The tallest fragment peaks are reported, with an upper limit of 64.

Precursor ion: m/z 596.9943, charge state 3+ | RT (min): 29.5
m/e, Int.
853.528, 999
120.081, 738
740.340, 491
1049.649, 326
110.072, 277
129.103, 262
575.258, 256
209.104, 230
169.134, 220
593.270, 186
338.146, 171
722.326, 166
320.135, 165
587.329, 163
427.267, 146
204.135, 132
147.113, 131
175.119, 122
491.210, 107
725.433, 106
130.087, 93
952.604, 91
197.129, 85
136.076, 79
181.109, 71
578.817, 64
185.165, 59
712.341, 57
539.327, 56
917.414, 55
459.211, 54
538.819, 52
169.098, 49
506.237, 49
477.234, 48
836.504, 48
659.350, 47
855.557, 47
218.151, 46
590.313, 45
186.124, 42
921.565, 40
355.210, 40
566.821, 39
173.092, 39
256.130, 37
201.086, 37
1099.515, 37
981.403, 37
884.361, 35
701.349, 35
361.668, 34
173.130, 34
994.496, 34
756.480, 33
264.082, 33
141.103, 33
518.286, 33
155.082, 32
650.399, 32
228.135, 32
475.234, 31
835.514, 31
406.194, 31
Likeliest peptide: HAEPASFPVPTRPVVGK, 0.99
Elemental formula: C82H129N23O22; Calculated mass: 1787.9683 Da; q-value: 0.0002; Measured neutral mass: 1787.961 Da
Fragment assignments:
ion	m/z
y8	853.528
immonium F	120.081
b7	740.340
y10	1049.649
immonium H	110.072
y1-H2O	129.103
b6-H2O	575.258
b2	209.104
internal PV-CO	169.134
b6	593.270
b3	338.146
b7-H2O	722.326
b3-H2O	320.135
y8++	427.267
y2	204.135
y1	147.113
y1-NH3	130.087
y9	952.604
internal PV	197.129
a2	181.109
a7	712.341
internal PA	169.098
b5	506.237
y8-NH3	836.504
y2-H2O	186.124
internal PTR	355.210
internal AE-CO	173.092
internal PAS	256.130
internal AE	201.086
b7-H2O++	361.668
y7	756.480
internal PA-CO	141.103
internal PTRPVV	650.399
y8-H2O	835.514

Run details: Species of origin: Triticum aestivum. Sample details: material: protoplasts; genotype: transient expression of TaSGT1-GFP; treatment: bait TaSGT1-GFP; time: 16 h after transfection; extract: immunoprecipitation eluate. Protease: trypsin. The experiment used HCD for fragmentation.